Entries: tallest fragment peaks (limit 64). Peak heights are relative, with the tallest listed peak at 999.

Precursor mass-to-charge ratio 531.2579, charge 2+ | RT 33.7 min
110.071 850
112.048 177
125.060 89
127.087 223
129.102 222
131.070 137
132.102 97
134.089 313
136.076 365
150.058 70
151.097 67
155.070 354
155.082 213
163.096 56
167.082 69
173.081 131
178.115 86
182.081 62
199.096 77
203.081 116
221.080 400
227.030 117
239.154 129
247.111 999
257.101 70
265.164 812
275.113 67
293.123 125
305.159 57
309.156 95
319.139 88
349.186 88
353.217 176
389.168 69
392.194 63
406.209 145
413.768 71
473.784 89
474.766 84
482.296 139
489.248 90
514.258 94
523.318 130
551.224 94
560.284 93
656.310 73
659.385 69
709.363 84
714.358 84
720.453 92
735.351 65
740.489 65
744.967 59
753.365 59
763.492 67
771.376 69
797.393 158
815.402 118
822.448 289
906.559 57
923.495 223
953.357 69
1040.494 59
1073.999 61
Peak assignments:
127.087: a2
150.058: y1
155.082: b2
247.111: y2
309.156: b4
349.186: int. PPGP
406.209: b5
560.284: b7
656.310: y7
714.358: b9
735.351: y8-H2O
753.365: y8
797.393: b10-H2O
815.402: b10
ID: GPPGPPGPGTPM (0.99)
PTMs: none
Calculated monoisotopic mass: 1060.5012 Da
Intensity explained: 25%
Bonds covered: 7 of 11
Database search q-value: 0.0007
Protein: Far upstream element-binding protein 1 (FUBP1, Q96AE4)
Species: Homo sapiens
Residues whose order the peaks leave open: G1-P2, P3-G4, P6-G7, P8-G9

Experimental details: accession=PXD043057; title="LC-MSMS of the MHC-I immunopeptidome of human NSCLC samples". Sample: Homo sapiens. The sample: material: lung tumor tissue; clinical group: non-small cell lung carcinoma; extract: MHC class I immunoprecipitation (W6/32), eluted peptides. Prep note: protease digestion skipped. Instrument = orbitrap.